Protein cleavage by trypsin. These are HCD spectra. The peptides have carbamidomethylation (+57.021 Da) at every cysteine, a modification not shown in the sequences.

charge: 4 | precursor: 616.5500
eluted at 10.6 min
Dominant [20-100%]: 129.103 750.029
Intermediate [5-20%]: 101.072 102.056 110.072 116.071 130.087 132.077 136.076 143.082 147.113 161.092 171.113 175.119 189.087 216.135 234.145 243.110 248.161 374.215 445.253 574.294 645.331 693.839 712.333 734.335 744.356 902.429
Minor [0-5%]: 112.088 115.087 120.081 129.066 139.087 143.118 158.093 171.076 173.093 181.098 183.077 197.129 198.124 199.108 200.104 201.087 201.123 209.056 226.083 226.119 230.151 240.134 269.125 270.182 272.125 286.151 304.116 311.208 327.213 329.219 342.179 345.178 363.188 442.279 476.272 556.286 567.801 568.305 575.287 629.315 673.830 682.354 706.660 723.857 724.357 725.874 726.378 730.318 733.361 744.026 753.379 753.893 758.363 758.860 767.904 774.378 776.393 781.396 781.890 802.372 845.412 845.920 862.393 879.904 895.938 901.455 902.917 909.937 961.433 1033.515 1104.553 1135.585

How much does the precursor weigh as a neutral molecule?
The value is 2462.171 Da, the product of (m/z − 1.00728) and 4.

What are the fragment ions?
175.12 is y1+, 374.22 is y3+, 445.25 is y4+, 574.29 is y5+, 645.33 is y6+, 774.38 is y7+, 902.43 is y8+, 629.32 is y11++, 693.84 is y12++, 758.36 is y13++, 879.90 is y15++, 961.43 is y16++, 712.33 is y18+++, 750.03 is y19+++, 216.14 is b2+, 329.22 is b3+, 781.40 is b13++, 845.41 is b14++, 909.94 is b15++, 158.09 is y1-NH3+, 286.15 is y2-NH3+, 556.29 is y5-H2O+, 198.12 is b2-H2O+, 199.11 is b2-NH3+, 311.21 is b3-H2O+, 272.13 is internal AEA, 327.21 is internal LGR, 101.07 is imm. Q, 102.06 is imm. E, 112.09 is imm. R-NH3, 136.08 is imm. Y, 758.86 is y13++ 13C, 845.92 is b14++ 13C

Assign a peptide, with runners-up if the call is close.
  SKLGRYNEEERAQQEAEAAQR: 90%

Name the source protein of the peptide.
Tubulin-folding cofactor B (TBCB, Q99426), residues 128 to 148.